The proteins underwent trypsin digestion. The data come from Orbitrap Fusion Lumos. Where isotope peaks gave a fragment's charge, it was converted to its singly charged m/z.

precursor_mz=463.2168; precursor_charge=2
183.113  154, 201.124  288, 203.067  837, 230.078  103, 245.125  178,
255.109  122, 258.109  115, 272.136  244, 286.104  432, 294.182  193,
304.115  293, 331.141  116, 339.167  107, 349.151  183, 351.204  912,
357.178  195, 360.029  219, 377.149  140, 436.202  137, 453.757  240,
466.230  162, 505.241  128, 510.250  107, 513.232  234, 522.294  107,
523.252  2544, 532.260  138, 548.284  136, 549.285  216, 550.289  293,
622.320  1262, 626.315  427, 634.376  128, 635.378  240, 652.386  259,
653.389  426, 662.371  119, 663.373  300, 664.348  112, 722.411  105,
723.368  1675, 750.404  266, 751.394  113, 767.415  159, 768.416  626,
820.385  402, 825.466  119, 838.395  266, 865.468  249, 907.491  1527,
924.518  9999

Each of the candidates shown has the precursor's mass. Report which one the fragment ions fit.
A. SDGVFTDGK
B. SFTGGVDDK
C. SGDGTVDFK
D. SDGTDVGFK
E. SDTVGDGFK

Which one? E, SDTVGDGFK. How many b and y ions match? 3 for A, 2 for B, 2 for C, 5 for D and 9 for E.

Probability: 0.99
Ion assignments: 203.067 [b2+], 230.078 [int(GDG)], 286.104 [b3-H2O+], 294.182 [y2+], 304.115 [b3+], 351.204 [y3+], 377.149 [int(GDGF)], 466.230 [y4+], 505.241 [y5-H2O+], 523.252 [y5+], 622.320 [y6+], 723.368 [y7+], 820.385 [y8-H2O+], 838.395 [y8+]